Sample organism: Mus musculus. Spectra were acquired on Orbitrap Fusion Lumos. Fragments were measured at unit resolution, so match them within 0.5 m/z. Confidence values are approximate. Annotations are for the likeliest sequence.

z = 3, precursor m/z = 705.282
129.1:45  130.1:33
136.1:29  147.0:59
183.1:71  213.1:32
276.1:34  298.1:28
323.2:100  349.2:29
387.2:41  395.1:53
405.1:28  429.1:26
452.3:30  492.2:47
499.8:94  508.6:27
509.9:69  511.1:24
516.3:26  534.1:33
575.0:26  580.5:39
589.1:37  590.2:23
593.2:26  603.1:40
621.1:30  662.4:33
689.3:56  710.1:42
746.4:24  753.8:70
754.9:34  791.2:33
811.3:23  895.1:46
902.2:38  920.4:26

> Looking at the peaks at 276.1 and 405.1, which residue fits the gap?
The gap equals 129.0 and corresponds to glutamate (E), which has a residue mass of 129.0.

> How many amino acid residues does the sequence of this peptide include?
Length: 17 residues.

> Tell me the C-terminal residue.
Lysine [K].

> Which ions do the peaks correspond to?
y1 = 147.0 | y2 = 276.1 | y3 = 405.1 | y4 = 534.1 | y6 = 791.2 | y7 = 920.4 | y11^2+ = 689.3 | y12^2+ = 753.8 | y13^2+ = 811.3 | b4-H3PO4 = 395.1 | b7-H3PO4 = 710.1 | b11^2+ or y5 = 662.4

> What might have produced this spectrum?
[Dehydrated]-EVS[Phospho]DDEAEEKEEKEEEK (0.99)

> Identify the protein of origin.
Heat shock protein HSP 90-alpha (Hsp90aa1, P07901), residues 229 to 245.

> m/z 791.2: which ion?
Assignment for m/z 791.2: y6, i.e. the last 6 residues (EKEEEK), charge 1+.

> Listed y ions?
y1, y2, y3, y4, y6, y7, y11, y12 and y13.